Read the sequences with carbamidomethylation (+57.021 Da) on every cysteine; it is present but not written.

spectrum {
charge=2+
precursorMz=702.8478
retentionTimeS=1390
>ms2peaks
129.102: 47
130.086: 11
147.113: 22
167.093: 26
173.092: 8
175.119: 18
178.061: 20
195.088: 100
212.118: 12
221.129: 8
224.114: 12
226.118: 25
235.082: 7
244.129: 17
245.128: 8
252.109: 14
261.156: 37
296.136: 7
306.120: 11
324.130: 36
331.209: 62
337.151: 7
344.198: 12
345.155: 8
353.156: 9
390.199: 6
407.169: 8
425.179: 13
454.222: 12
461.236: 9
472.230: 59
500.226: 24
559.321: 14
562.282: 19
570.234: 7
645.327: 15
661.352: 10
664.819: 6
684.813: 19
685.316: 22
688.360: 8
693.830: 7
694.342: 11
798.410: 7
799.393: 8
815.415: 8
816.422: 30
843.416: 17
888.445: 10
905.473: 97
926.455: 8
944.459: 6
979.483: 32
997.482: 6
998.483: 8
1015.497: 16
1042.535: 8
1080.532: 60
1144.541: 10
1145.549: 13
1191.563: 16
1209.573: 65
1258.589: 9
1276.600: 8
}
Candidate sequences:
1. FTNHPFVTAENK, confident
Formula: C64H93N17O19
Monoisotopic mass: 1403.6834 Da
Matched intensity: 43%
Bond coverage: 8 of 11
Source protein: Fumarate hydratase class II (fumC, A5FAJ1)
Protein positions: 254-265
Organism: Flavobacterium johnsoniae
Identified fragments:
129.102,y1-18
130.086,y1-17
147.113,y1
221.129,a2
244.129,y2-17
261.156,y2
344.198,int PFV
345.155,b3-18
353.156,int TNH
390.199,y3
461.236,y4
472.230,a4
500.226,b4
562.282,y5
645.327,int PFVTAE
661.352,y6
694.342,prec-17^2+
815.415,a7
843.416,b7
888.445,y8-17
905.473,y8
926.455,b8-18
944.459,b8
997.482,b9-18
998.483,b9-17
1015.497,b9
1042.535,y9
1144.541,b10
1145.549,b10 13C
1258.589,b11

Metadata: Biological source: Flavobacterium johnsoniae UW101. Conditions of this sample: strain: UW101; extract: SDS-PAGE gel bands, trypsin digest. Enzyme: trypsin. Instrument = Orbitrap Fusion Lumos.